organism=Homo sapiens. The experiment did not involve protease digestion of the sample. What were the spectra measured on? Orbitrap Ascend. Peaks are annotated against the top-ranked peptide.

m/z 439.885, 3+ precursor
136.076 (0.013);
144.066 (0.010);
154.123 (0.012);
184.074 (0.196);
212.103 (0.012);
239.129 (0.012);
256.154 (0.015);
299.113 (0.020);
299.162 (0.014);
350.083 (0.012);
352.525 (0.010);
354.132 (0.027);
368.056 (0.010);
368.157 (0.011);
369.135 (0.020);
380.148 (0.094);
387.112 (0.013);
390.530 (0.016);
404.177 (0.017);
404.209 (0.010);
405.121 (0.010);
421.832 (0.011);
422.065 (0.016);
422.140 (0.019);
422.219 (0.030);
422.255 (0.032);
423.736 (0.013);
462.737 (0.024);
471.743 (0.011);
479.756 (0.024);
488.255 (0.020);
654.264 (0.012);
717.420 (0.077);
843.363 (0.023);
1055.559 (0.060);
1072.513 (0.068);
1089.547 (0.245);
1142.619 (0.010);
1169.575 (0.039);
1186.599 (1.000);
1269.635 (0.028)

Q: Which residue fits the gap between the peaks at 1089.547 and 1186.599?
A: A residue mass of 97.053, that of proline (P), matches the observed gap of 97.052.

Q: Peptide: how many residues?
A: Residue count: 11.

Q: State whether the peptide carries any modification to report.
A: Negative.

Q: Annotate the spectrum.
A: 717.420 is y6+, 423.736 is y7++ +E, 488.255 is y8++ +E, 1089.547 is y9+ +N, 1186.599 is y10+ +P, 1072.513 is y9-NH3+, 1169.575 is y10-NH3+, 654.264 is b6-H2O+, 212.103 is int. PN

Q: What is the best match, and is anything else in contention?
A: MPNEEARARIM
Estimated confidence: 99%
Other possibilities: n/a

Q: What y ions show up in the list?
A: y6, y7, y8, y9 and y10.

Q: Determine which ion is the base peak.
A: m/z 1186.599 corresponds to y10+, i.e. the last 10 residues (PNEEARARIM), charge 1+.

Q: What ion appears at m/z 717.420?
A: What appears at m/z 717.420 is y6+, namely the last 6 residues (ARARIM), charge 1+.